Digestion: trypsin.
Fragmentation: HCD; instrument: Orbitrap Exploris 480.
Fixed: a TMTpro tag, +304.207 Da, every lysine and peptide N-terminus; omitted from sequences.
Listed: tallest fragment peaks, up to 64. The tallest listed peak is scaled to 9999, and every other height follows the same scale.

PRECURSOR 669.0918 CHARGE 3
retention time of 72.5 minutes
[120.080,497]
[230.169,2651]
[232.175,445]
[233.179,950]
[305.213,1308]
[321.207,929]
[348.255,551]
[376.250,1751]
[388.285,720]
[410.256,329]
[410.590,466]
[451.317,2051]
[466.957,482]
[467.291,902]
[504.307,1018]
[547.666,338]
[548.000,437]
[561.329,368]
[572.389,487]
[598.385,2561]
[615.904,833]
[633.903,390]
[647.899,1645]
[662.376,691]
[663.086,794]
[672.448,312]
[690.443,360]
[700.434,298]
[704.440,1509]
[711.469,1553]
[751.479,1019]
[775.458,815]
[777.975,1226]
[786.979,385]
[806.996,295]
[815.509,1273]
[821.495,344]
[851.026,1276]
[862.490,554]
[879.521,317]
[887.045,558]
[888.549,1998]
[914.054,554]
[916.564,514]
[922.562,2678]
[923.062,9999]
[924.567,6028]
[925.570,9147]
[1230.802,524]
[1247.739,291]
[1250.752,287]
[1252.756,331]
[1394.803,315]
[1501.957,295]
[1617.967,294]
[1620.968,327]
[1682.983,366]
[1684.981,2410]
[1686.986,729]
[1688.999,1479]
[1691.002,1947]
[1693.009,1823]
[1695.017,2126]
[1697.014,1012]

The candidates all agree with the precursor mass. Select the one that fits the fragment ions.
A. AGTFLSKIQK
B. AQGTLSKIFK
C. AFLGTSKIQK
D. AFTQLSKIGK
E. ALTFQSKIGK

Final answer: B, AQGTLSKIFK. The number of matched b and y ions is 4 for A, 19 for B, 4 for C, 4 for D and 4 for E.

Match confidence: 0.99
Fragment ions:
120.080,imm F
305.213,tag ion
348.255,a1
376.250,b1
451.317,y1
504.307,b2
561.329,b3
572.389,y4^2
598.385,y2
615.904,y5^2
647.899,b7^2
662.376,b4
663.086,precursor-H2O^3
672.448,y6^2
704.440,b8^2
711.469,y3
751.479,y8^2
775.458,b5
777.975,b9^2
806.996,y9-NH3^2
815.509,y9^2
862.490,b6
1230.802,y5
1501.957,y8